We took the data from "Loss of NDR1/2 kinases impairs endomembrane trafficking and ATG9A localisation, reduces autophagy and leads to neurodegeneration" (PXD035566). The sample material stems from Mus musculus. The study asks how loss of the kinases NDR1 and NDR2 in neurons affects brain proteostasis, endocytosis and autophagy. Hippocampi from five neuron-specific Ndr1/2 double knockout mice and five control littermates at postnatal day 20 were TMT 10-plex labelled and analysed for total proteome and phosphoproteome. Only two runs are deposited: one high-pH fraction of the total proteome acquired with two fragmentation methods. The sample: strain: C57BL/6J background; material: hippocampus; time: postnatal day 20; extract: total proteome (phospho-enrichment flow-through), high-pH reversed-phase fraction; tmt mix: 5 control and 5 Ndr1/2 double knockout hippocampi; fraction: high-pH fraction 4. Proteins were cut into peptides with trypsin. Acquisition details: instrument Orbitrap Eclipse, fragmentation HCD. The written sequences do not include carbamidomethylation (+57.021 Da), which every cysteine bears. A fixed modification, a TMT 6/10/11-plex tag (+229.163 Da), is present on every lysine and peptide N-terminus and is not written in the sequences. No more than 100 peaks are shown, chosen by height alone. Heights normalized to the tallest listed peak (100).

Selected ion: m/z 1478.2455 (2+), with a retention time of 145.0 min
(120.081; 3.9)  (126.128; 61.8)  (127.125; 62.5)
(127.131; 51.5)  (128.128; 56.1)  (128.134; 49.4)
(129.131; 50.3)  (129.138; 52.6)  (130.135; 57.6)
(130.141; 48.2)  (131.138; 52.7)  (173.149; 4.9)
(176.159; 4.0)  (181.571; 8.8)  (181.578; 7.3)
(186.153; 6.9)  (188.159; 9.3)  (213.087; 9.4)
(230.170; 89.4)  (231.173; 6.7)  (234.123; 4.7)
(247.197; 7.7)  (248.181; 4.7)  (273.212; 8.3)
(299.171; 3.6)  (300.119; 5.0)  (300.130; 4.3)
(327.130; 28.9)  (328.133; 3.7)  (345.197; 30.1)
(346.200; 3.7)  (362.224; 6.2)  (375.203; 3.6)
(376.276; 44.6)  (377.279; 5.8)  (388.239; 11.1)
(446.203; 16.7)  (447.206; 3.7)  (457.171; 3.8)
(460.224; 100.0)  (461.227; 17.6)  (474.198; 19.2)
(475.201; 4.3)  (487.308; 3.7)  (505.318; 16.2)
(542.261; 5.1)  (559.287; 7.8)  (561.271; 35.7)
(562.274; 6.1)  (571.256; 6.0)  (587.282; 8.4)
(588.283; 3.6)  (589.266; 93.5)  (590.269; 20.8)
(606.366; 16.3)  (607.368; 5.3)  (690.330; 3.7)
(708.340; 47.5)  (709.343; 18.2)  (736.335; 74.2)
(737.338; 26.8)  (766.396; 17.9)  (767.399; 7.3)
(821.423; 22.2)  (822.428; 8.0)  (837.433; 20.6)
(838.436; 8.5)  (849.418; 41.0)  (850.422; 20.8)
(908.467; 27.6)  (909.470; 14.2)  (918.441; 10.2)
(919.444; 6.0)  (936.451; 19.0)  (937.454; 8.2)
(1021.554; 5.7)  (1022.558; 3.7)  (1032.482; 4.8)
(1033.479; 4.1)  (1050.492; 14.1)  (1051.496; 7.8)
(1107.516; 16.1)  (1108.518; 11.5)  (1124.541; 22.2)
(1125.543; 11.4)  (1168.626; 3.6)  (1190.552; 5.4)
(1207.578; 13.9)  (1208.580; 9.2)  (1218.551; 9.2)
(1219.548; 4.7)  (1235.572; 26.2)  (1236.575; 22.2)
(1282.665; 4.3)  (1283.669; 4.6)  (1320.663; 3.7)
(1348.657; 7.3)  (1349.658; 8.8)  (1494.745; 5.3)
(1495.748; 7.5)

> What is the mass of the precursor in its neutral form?
2954.476 Da = 2 × (m/z − 1.00728).

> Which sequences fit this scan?
DDEFLSNGQLLPDNFIAACTEK, 0.99

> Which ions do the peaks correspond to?
376.276 -> y_1, 505.318 -> y_2, 606.366 -> y_3, 766.396 -> y_4, 837.433 -> y_5, 908.467 -> y_6, 1021.554 -> y_7, 1168.626 -> y_8, 1282.665 -> y_9, 1494.745 -> y_11, 345.197 -> b_1, 460.224 -> b_2, 589.266 -> b_3, 736.335 -> b_4, 849.418 -> b_5, 936.451 -> b_6, 1050.492 -> b_7, 1107.516 -> b_8, 1235.572 -> b_9, 1348.657 -> b_10, 487.308 -> y_2-H2O, 571.256 -> b_3-H2O, 918.441 -> b_6-H2O, 1032.482 -> b_7-H2O, 1218.551 -> b_9-NH3, 561.271 -> a_3, 708.340 -> a_4, 821.423 -> a_5, 1207.578 -> a_9, 1320.663 -> a_10, 213.087 -> int(PD), 299.171 -> int(GQL), 300.130 -> int(NGQ), 327.130 -> int(PDN), 375.203 -> int(NFI), 474.198 -> int(PDNF), 587.282 -> int(PDNFI), 120.081 -> Imm-F, 230.170 -> whole tag, 126.128 -> reporter, 127.125 -> reporter, 127.131 -> reporter, 128.128 -> reporter, 128.134 -> reporter, 129.131 -> reporter, 129.138 -> reporter, 130.135 -> reporter, 130.141 -> reporter, 131.138 -> reporter, 231.173 -> whole tag M+1, 328.133 -> int(PDN) M+1, 346.200 -> b_1 M+1, 377.279 -> y_1 M+1, 461.227 -> b_2 M+1, 475.201 -> int(PDNF) M+1, 562.274 -> a_3 M+1, 588.283 -> int(PDNFI) M+1, 590.269 -> b_3 M+1, 607.368 -> y_3 M+1, 709.343 -> a_4 M+1, 737.338 -> b_4 M+1, 767.399 -> y_4 M+1, 822.428 -> a_5 M+1, 838.436 -> y_5 M+1, 850.422 -> b_5 M+1, 909.470 -> y_6 M+1, 919.444 -> b_6-H2O M+1, 937.454 -> b_6 M+1, 1022.558 -> y_7 M+1, 1033.479 -> b_7-H2O M+1, 1051.496 -> b_7 M+1, 1108.518 -> b_8 M+1, 1208.580 -> a_9 M+1, 1219.548 -> b_9-NH3 M+1, 1236.575 -> b_9 M+1, 1283.669 -> y_9 M+1, 1349.658 -> b_10 M+1, 1495.748 -> y_11 M+1

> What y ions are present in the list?
y1, y2, y3, y4, y5, y6, y7, y8, y9 and y11.